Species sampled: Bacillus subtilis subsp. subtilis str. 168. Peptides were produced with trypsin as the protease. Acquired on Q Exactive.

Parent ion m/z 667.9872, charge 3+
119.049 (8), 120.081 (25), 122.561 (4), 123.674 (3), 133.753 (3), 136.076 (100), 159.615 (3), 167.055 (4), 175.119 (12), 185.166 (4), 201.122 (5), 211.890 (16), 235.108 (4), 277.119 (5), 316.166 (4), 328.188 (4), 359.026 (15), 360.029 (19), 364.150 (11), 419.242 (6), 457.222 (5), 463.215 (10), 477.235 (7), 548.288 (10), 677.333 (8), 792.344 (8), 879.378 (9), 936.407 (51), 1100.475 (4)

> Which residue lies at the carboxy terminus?
Arginine (R)

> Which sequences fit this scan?
VSFEIVDLYGSDEEMLR
How sure: 0.99
Alternatives: none

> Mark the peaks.
* 120.08 = immonium F
* 136.08 = immonium Y
* 175.12 = y1
* 235.11 = SF internal
* 277.12 = FE internal
* 316.17 = b3-H2O
* 328.19 = IVD internal
* 364.15 = SFE internal
* 419.24 = y3
* 463.22 = b4
* 477.24 = SFEI internal
* 548.29 = y4
* 677.33 = y5
* 792.34 = y6
* 879.38 = y7
* 936.41 = y8